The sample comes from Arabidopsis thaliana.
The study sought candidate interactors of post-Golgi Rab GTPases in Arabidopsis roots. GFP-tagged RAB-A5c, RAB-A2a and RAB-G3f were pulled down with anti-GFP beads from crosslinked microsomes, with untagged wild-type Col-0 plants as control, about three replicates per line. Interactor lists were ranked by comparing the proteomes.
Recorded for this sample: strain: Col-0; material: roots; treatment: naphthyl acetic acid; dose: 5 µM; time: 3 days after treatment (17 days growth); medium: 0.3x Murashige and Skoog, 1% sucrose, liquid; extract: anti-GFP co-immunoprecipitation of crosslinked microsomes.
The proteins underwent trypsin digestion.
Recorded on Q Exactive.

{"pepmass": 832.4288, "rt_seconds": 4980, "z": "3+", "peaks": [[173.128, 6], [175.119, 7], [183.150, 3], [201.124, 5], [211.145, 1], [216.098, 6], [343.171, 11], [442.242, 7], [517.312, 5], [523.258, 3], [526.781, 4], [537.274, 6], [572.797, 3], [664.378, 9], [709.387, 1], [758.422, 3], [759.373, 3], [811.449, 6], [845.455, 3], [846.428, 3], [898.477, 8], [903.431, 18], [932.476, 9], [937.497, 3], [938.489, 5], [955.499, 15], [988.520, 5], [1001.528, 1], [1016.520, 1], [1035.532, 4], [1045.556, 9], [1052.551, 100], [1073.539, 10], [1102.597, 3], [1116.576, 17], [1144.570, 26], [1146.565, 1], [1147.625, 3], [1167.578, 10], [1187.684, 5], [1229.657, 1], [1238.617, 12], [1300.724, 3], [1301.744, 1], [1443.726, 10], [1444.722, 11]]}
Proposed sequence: ADRVPGYSGLGAIADPGSFFTQIR (prob. 99%)
Mods: none | Elemental formula: C112H171N31O34 | Monoisotopic mass: 2494.2605 Da | Mass error: +1.6 ppm | Intensity explained: 81% | Bond coverage: 16 of 23 | Precursor neutral mass: 2494.265 Da | Residues whose order the peaks leave open: A1-R3, P5-Y7, S8-G9, T21-I23
Explained peaks:
mz,ion
175.119,y1
517.312,y4
664.378,y5
811.449,y6
898.477,y7
955.499,y8
1052.551,y9
526.781,y9(2+)
1167.578,y10
1238.617,y11
343.171,b3
442.242,b4
759.373,b7
903.431,b9
1016.520,b10
1073.539,b11
537.274,b11(2+)
1144.570,b12
572.797,b12(2+)
1443.726,b15
937.497,y8-H2O
1035.532,y9-NH3
988.520,a10
1116.576,a12
1444.722,b15+i